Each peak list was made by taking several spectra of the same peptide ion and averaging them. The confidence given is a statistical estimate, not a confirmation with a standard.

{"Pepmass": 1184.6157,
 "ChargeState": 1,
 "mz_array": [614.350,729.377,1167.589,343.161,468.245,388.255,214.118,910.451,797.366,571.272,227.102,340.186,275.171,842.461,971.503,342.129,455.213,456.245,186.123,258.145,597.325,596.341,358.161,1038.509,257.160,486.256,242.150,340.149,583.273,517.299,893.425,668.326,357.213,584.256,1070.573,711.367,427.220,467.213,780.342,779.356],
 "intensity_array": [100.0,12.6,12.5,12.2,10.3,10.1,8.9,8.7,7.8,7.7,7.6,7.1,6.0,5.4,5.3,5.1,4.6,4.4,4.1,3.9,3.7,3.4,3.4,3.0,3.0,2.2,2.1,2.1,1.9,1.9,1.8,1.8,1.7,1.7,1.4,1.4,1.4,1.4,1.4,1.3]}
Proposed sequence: NVEIDPEIQK
Reliability: low
Also possible: NVELDPEIQK, low
Leucine and isoleucine cannot be told apart here.
Peak labels for the first candidate: 614.35 [y5], 729.38 [y6], 1167.59 [precursor-NH3], 343.16 [b3], 468.25 [int PEIQ], 388.26 [y3], 214.12 [b2], 910.45 [b8], 797.37 [b7], 571.27 [b5], 227.10 [int PE], 340.19 [int PEI], 275.17 [y2], 842.46 [y7], 971.50 [y8], 342.13 [int DPE], 455.21 [int EIDP], 456.25 [b4], 186.12 [a2], 597.33 [y5-NH3], 596.34 [y5-H2O], 358.16 [int EID], 1038.51 [b9], 257.16 [y2-H2O], 242.15 [int IQ], 340.15 [int EID-H2O], 517.30 [y4], 893.43 [b8-NH3], 668.33 [b6], 1070.57 [y9], 711.37 [y6-H2O], 780.34 [b7-NH3], 779.36 [b7-H2O]

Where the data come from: Sampled organism(s): Homo sapiens. Fragmentation technique: HCD.